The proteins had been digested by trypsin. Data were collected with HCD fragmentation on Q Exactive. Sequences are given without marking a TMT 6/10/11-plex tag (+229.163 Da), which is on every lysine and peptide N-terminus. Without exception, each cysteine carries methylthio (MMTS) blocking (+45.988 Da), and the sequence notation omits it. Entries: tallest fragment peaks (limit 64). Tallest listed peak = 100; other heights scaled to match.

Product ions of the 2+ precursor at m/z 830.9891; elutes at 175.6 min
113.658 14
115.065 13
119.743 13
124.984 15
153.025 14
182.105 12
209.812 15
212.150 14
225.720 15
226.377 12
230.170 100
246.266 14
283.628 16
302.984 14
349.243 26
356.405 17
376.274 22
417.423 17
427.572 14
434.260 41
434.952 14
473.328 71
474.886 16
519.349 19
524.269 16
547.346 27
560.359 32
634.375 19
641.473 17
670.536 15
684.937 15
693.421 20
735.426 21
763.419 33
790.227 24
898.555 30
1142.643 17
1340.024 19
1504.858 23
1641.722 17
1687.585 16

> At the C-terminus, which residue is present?
K, that is, lysine.

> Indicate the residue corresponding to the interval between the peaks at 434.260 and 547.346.
The peaks are 113.086 apart, matching leucine or isoleucine (L/I) with residue mass 113.084.

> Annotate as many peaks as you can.
y(1) +K 376.274
y(2) +P 473.328
y(3) +S 560.359
y(6) +PLQ 898.555
b(2) +FG 434.260
b(3) +I 547.346
b(4) +S 634.375
b(5) +E 763.419
a(1) 349.243
a(3) 519.349
a(5) 735.426
tag ion 230.170

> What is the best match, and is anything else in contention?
{"FGISEPLQSPK": "almost certain, 99%"}